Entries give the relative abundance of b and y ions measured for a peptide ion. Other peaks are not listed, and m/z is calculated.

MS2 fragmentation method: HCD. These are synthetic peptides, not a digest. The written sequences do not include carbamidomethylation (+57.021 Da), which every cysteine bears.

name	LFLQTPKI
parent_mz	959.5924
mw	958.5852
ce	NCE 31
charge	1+
# mass/charge,rel. int.,annotation
260.197,23,y2
261.160,55,b2
357.250,100,y3
374.244,15,b3
458.297,31,y4
586.356,17,y5
603.350,17,b5
699.440,14,y6
END

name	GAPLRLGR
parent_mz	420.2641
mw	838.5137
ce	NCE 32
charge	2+
# mass/charge,rel. int.,annotation
129.066,22,b2
175.119,22,y1
226.119,7,b3
232.140,6,y2
251.166,2,y4 2+
339.203,7,b4
345.224,24,y3
356.235,100,y6 2+
391.753,11,y7 2+
495.304,9,b5
501.326,4,y4
614.410,4,y5
665.409,11,b7
711.462,9,y6
END

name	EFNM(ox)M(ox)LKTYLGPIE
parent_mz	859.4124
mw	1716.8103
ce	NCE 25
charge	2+
# mass/charge,rel. int.,annotation
148.060,4,y1
261.145,8,y2
277.118,4,b2
358.197,85,y3
391.161,5,b3
415.219,100,y4
528.303,22,y5
538.197,5,b4
595.765,2,b9 2+
652.307,1,b10 2+
664.335,2,y11 2+
680.817,8,b11 2+
685.232,6,b5
691.366,5,y6
721.357,12,y12 2+
729.344,12,b12 2+
785.886,8,b13 2+
792.414,4,y7
794.891,1,y13 2+
798.316,10,b6
920.509,17,y8
926.411,2,b7
1033.593,7,y9
1180.628,6,y10
1190.522,10,b9
1303.606,27,b10
1327.664,3,y11
1360.628,22,b11
1441.707,2,y12
END

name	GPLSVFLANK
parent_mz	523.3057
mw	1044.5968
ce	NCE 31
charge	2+
# mass/charge,rel. int.,annotation
147.113,22,y1
155.081,88,b2
261.156,29,y2
268.166,20,b3
332.193,29,y3
355.198,12,b4
445.277,19,y4
454.266,3,b5
494.795,10,y9 2+
592.345,54,y5
691.414,37,y6
714.419,1,b7
778.446,100,y7
785.456,1,b8
891.530,41,y8
END

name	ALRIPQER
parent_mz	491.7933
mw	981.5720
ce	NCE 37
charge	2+
# mass/charge,rel. int.,annotation
175.119,61,y1
185.128,26,b2
265.140,3,y4 2+
276.187,6,b5 2+
304.162,5,y2
340.216,2,b6 2+
341.230,45,b3
399.733,8,y6 2+
432.220,3,y3
454.314,24,b4
456.275,3,y7 2+
529.273,100,y4
642.357,43,y5
679.425,21,b6
808.468,21,b7
END

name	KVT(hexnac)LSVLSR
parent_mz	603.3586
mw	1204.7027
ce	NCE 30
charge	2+
# mass/charge,rel. int.,annotation
175.119,13,y1
228.171,42,b2
262.151,9,y2
375.235,26,y3
474.303,34,y4
561.336,100,y5
674.420,59,y6
978.547,43,y7
1077.615,19,y8
END

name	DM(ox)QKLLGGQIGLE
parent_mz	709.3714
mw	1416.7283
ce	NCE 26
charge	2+
# mass/charge,rel. int.,annotation
148.060,61,y1
261.145,51,y2
263.070,17,b2
318.166,44,y3
391.128,14,b3
430.221,2,b8 2+
431.250,50,y4
494.250,68,b9 2+
519.223,10,b4
550.792,27,b10 2+
559.309,5,y5
578.340,2,y11 2+
579.303,100,b11 2+
616.330,7,y6
632.307,26,b5
635.845,19,b12 2+
673.352,23,y7
745.391,54,b6
786.436,10,y8
802.413,14,b7
859.434,7,b8
899.520,4,y9
987.493,35,b9
1027.615,4,y10
1100.577,32,b10
1155.673,4,y11
1157.598,21,b11
END

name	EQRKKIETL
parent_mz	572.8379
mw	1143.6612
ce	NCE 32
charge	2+
# mass/charge,rel. int.,annotation
132.102,25,y1
233.150,59,y2
392.245,23,b6 2+
456.767,100,b7 2+
507.291,88,b8 2+
508.317,23,y8 2+
670.399,33,b5
783.484,54,b6
912.526,34,b7
END

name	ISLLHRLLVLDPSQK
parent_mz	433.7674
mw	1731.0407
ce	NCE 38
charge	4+
# mass/charge,rel. int.,annotation
147.113,26,y1
201.123,41,b2
230.132,39,y4 2+
275.171,16,y2
314.207,7,b3
344.187,8,y6 2+
360.729,56,b6 2+
362.203,56,y3
417.271,61,b7 2+
459.256,100,y4
473.813,25,b8 2+
523.348,6,b9 2+
564.350,2,b5
574.283,6,y5
720.452,27,b6
833.536,27,b7
946.620,14,b8
1045.688,5,b9
END